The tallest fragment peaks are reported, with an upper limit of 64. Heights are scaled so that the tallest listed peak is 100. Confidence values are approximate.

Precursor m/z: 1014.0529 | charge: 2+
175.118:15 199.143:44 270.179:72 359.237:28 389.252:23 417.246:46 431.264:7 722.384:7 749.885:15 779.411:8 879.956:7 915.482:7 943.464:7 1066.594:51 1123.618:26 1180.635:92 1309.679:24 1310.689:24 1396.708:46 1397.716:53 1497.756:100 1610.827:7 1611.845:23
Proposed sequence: VVAFITSEGGPTSHTAILAR
How sure: near certain, 99%
Alternative assignments: none found
Error: +3.2 ppm; Bond coverage: 11 of 19; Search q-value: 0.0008; Measured neutral mass: 2026.091 Da; Residues the ladder does not order: P11-I17, L18-A19
Fragment ions: 175.12 [y(1)], 199.14 [b(2)], 270.18 [b(3)], 359.24 [y(3)], 389.25 [a(4)], 417.25 [b(4)], 431.26 [internal VAFI], 1066.59 [y(10)], 1123.62 [y(11)], 1180.64 [y(12)], 1309.68 [y(13)], 1310.69 [y(13) iso1], 1396.71 [y(14)], 1397.72 [y(14) iso1], 1497.76 [y(15)], 1610.83 [y(16)]

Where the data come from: The proteins underwent trypsin digestion. The instrument was Q Exactive.